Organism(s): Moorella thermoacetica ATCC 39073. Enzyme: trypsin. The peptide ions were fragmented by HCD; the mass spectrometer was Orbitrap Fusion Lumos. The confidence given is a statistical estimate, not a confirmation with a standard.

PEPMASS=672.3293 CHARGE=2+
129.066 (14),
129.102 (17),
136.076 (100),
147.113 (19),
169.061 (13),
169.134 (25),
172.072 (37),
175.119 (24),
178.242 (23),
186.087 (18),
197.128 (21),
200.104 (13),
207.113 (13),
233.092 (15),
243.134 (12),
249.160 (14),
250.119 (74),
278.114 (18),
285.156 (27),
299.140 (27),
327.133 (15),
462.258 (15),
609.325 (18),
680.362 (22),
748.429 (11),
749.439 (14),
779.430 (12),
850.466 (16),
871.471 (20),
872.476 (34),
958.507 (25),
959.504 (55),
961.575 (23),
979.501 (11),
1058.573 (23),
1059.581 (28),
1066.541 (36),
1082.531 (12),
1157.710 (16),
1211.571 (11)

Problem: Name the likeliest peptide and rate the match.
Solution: NYSEAVAFSIDK
Est. probability: 99%
Other possibilities: nothing close

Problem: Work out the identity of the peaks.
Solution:
129.102 y1-H2O
136.076 imm Y
147.113 y1
250.119 a2
278.114 b2
462.258 y4
609.325 y5
680.362 y6
779.430 y7
850.466 y8
979.501 y9
1066.541 y10